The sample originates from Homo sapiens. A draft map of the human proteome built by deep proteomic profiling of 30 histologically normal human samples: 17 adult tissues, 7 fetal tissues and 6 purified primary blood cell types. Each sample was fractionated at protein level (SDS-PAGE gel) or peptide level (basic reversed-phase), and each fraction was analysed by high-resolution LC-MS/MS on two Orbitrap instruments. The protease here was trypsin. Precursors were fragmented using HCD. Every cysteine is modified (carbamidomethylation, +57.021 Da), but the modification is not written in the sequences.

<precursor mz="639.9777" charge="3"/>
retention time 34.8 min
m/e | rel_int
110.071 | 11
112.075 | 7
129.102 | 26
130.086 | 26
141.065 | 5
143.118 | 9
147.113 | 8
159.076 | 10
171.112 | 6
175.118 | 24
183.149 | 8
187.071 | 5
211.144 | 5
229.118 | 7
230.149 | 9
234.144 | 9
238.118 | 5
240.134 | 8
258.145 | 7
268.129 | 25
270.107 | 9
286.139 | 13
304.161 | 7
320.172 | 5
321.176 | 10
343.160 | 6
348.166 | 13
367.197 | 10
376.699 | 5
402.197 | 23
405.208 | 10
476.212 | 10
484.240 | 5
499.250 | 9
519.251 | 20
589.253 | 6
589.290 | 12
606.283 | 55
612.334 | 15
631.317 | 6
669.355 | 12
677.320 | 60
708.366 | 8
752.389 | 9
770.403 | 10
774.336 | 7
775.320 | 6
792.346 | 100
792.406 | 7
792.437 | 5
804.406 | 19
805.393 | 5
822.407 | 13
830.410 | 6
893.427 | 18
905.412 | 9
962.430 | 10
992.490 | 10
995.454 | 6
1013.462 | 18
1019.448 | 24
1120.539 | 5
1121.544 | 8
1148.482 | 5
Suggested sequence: TKGDPLGTEGGLDASNTER [very high]
PTMs: none; Formula: C77H128N24O33; Bonds covered: 13 of 18; Source protein: Receptor-type tyrosine-protein phosphatase eta (PTPRJ, Q12913); Species: Homo sapiens; Neutral mass: 1916.911 Da; Residues the ladder does not order: T1-K2, G3-D4, E9-L12
What each peak is: int. GT-H2O (141.065); int. LG-CO (143.118); int. GT (159.076); int. LG (171.112); y1 (175.118); int. PL-CO (183.149); int. EG (187.071); int. PL (211.144); int. LD (229.118); b2 (230.149); int. GDP (270.107); int. GLD (286.139); y2 (304.161); int. GGLD (343.160); b8-H2O^2 (376.699); b4 (402.197); y3 (405.208); b5 (499.250); y4 (519.251); y5-NH3 (589.253); y5 (606.283); b6 (612.334); b7 (669.355); y6 (677.320); b8-H2O (752.389); b8 (770.403); y7-H2O (774.336); y7-NH3 (775.320); y7 (792.346)